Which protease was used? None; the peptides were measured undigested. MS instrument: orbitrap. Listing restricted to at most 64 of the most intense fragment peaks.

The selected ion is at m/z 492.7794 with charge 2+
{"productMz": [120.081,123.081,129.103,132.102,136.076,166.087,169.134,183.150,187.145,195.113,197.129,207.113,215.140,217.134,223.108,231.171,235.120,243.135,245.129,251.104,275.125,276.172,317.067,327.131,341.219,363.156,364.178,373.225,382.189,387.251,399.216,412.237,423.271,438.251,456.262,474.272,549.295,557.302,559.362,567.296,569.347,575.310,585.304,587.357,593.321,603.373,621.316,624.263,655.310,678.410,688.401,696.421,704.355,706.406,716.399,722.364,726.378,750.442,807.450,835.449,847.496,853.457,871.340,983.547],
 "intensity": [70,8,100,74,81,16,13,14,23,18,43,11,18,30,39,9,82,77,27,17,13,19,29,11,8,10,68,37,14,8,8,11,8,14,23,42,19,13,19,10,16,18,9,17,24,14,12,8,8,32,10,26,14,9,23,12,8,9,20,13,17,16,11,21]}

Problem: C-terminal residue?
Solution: Leucine or isoleucine, i.e. L/I.

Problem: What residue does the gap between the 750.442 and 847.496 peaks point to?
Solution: A residue mass of 97.053, that of proline (P), matches the observed gap of 97.054.

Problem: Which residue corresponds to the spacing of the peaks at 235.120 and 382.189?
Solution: The gap equals 147.069 and corresponds to phenylalanine (F), which has a residue mass of 147.068.

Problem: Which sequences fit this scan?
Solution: HPFKTIEL
Posterior probability: 0.95

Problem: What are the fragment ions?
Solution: y1 (132.102); y5 (603.373); y6 (750.442); y7 (847.496); b2 (235.120); b3 (382.189); b7 (853.457); y2-H2O (243.135); b3-H2O (364.178); b5-H2O (593.321); b6-H2O (706.406); b7-H2O (835.449); int(PFK) (373.225); int(PFKT) (474.272); int(PFKTI) (587.357); int(PFKTIE) (716.399); immonium F (120.081)

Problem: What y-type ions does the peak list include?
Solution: y1, y5, y6 and y7.

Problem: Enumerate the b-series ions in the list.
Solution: b2, b3 and b7.